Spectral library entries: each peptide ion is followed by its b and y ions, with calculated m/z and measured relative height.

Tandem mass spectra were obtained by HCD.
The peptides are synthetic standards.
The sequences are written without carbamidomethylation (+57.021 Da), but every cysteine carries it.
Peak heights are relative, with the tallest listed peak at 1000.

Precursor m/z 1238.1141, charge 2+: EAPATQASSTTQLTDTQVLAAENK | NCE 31
147.113 ... 56 "y1"
201.087 ... 136 "b2"
261.156 ... 537 "y2"
298.140 ... 90 "b3"
369.177 ... 100 "b4"
390.198 ... 331 "y3"
461.235 ... 949 "y4"
532.273 ... 1000 "y5"
598.283 ... 181 "b6"
645.357 ... 952 "y6"
669.320 ... 288 "b7"
744.425 ... 351 "y7"
756.352 ... 111 "b8"
843.384 ... 40 "b9"
872.484 ... 160 "y8"
973.531 ... 309 "y9"
1045.480 ... 68 "b11"
1088.558 ... 288 "y10"
1089.548 ... 141 "y21(2+)"
1138.074 ... 223 "y22(2+)"
1173.538 ... 55 "b12"
1189.606 ... 647 "y11"
1286.622 ... 54 "b13"
1302.690 ... 442 "y12"
1387.670 ... 38 "b14"
1430.749 ... 180 "y13"
1531.796 ... 286 "y14"
1632.844 ... 152 "y15"
1719.876 ... 169 "y16"
1877.945 ... 192 "y18"

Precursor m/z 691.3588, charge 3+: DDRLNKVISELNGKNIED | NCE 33
134.045 ... 484 "y1"
231.061 ... 98 "b2"
263.087 ... 134 "y2"
387.162 ... 124 "b3"
421.230 ... 1000 "b7(2+)"
477.772 ... 411 "b8(2+)"
521.288 ... 102 "b9(2+)"
585.809 ... 277 "b10(2+)"
614.289 ... 468 "b5"
616.312 ... 133 "y11(2+)"
642.351 ... 175 "b11(2+)"
675.331 ... 325 "y6"
727.884 ... 188 "b13(2+)"
742.384 ... 942 "b6"
789.374 ... 474 "y7"
791.931 ... 616 "b14(2+)"
841.453 ... 542 "b7"
848.952 ... 513 "b15(2+)"
902.458 ... 357 "y8"
905.495 ... 225 "b16(2+)"
954.537 ... 293 "b8"
1118.532 ... 419 "y10"
1231.616 ... 237 "y11"
1283.695 ... 117 "b11"

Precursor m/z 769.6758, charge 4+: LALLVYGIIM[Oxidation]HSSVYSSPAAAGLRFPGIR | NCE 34
175.119 ... 552 "y1"
185.128 ... 808 "b2"
249.154 ... 138 "y6(3+)"
295.176 ... 123 "y5(2+)"
298.213 ... 1000 "b3"
411.297 ... 262 "b4"
510.365 ... 101 "b5"
589.346 ... 234 "y5"
613.362 ... 139 "y12(2+)"
656.878 ... 67 "y13(2+)"
658.350 ... 256 "y19(3+)"
700.394 ... 206 "y14(2+)"
707.362 ... 218 "y20(3+)"
745.056 ... 476 "y21(3+)"
781.926 ... 377 "y15(2+)"
801.758 ... 164 "y23(3+)"
831.460 ... 187 "y16(2+)"
856.113 ... 625 "y24(3+)"
874.976 ... 335 "y17(2+)"
882.474 ... 226 "b16(2+)"
889.135 ... 274 "y25(3+)"
918.492 ... 511 "y18(2+)"
926.830 ... 205 "y26(3+)"
964.525 ... 143 "y27(3+)"
987.021 ... 481 "y19(2+)"
1060.539 ... 147 "y20(2+)"
1117.081 ... 295 "y21(2+)"

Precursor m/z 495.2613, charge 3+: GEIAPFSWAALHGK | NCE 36
147.113 ... 67 "y1"
187.071 ... 764 "b2"
204.134 ... 323 "y2"
300.155 ... 314 "b3"
341.193 ... 1000 "y3"
371.193 ... 52 "b4"
391.719 ... 32 "y7(2+)"
454.277 ... 256 "y4"
508.769 ... 55 "y9(2+)"
525.314 ... 417 "y5"
557.296 ... 321 "y10(2+)"
596.352 ... 579 "y6"
782.431 ... 322 "y7"
869.463 ... 928 "y8"
1016.531 ... 469 "y9"
1113.584 ... 126 "y10"

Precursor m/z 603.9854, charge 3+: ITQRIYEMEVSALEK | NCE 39
147.113 ... 1000 "y1"
215.139 ... 261 "b2"
250.153 ... 40 "b4(2+)"
276.155 ... 151 "y2"
389.239 ... 159 "y3"
460.277 ... 95 "y4"
499.299 ... 182 "b4"
547.309 ... 225 "y5"
612.383 ... 60 "b5"
646.377 ... 140 "y6"
775.420 ... 143 "y7"
798.409 ... 45 "y13(2+)"
832.422 ... 126 "b14(2+)"
848.932 ... 59 "y14(2+)"
904.489 ... 279 "b7"
906.460 ... 59 "y8"
1035.529 ... 54 "b8"
1164.572 ... 85 "b9"

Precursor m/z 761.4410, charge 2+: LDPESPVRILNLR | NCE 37
175.119 ... 98 "y1"
229.118 ... 12 "b2"
288.203 ... 12 "y2"
392.761 ... 2 "y6(2+)"
402.246 ... 13 "y3"
455.214 ... 5 "b4"
490.822 ... 29 "y8(2+)"
504.280 ... 5 "b9(2+)"
515.330 ... 20 "y4"
534.338 ... 236 "y9(2+)"
560.822 ... 2 "b10(2+)"
598.859 ... 8 "y10(2+)"
628.414 ... 30 "y5"
647.385 ... 1000 "y11(2+)"
704.899 ... 2 "y12(2+)"
980.636 ... 4 "y8"
1067.668 ... 2 "y9"
1120.636 ... 8 "b10"
1234.679 ... 9 "b11"

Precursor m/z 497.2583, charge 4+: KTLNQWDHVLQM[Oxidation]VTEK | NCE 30
147.113 ... 606 "y1"
230.150 ... 44 "b2"
276.155 ... 216 "y2"
312.157 ... 56 "y5(2+)"
343.234 ... 71 "b3"
377.203 ... 1000 "y3"
476.271 ... 584 "y4"
504.254 ... 82 "b12(3+)"
512.254 ... 509 "b8(2+)"
561.788 ... 547 "b9(2+)"
585.336 ... 177 "b5"
608.306 ... 170 "y10(2+)"
618.330 ... 727 "b10(2+)"
623.307 ... 365 "y5"
682.359 ... 564 "b11(2+)"
701.345 ... 82 "y11(2+)"

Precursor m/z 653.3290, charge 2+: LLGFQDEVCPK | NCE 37
147.113 ... 182 "y1"
227.175 ... 504 "b2"
244.166 ... 830 "y2"
284.197 ... 319 "b3"
404.196 ... 1000 "y3"
431.265 ... 10 "b4"
438.200 ... 10 "y7(2+)"
503.265 ... 274 "y4"
632.307 ... 227 "y5"
747.334 ... 473 "y6"
875.393 ... 265 "y7"
1022.461 ... 98 "y8"
1079.483 ... 566 "y9"
1192.567 ... 47 "y10"

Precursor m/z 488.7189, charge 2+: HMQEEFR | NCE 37
175.119 ... 334 "y1"
269.107 ... 413 "b2"
322.187 ... 518 "y2"
397.165 ... 28 "b3"
451.230 ... 157 "y3"
526.208 ... 43 "b4"
580.273 ... 166 "y4"
655.250 ... 38 "b5"
708.331 ... 635 "y5"
839.372 ... 1000 "y6"

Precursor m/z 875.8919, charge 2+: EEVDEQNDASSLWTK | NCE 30
147.113 ... 207 "y1"
248.160 ... 542 "y2"
259.092 ... 1000 "b2"
358.161 ... 78 "b3"
434.240 ... 655 "y3"
473.188 ... 79 "b4"
547.324 ... 167 "y4"
634.356 ... 287 "y5"
721.388 ... 425 "y6"
746.849 ... 121 "y13(2+)"
792.425 ... 397 "y7"
907.452 ... 420 "y8"
1021.495 ... 702 "y9"
1149.553 ... 413 "y10"
1278.596 ... 219 "y11"
1393.623 ... 505 "y12"
1492.691 ... 129 "y13"

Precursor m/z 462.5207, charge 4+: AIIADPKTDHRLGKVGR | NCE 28
175.119 ... 9 "y1"
185.128 ... 168 "b2"
298.213 ... 33 "b3"
308.195 ... 9 "y8(3+)"
331.209 ... 3 "y3"
369.250 ... 9 "b4"
393.259 ... 5 "y7(2+)"
422.918 ... 11 "y11(3+)"
455.269 ... 907 "y12(3+)"
461.788 ... 788 "y8(2+)"
463.253 ... 50 "b9(2+)"
484.277 ... 15 "b5"
493.611 ... 76 "y13(3+)"
516.325 ... 3 "y5"
517.290 ... 227 "y14(3+)"
519.302 ... 18 "y9(2+)"
554.985 ... 1000 "y15(3+)"
569.826 ... 118 "y10(2+)"
592.680 ... 46 "y16(3+)"
629.409 ... 8 "y6"
633.873 ... 49 "y11(2+)"
682.399 ... 193 "y12(2+)"
739.913 ... 60 "y13(2+)"
775.432 ... 45 "y14(2+)"
922.569 ... 5 "y8"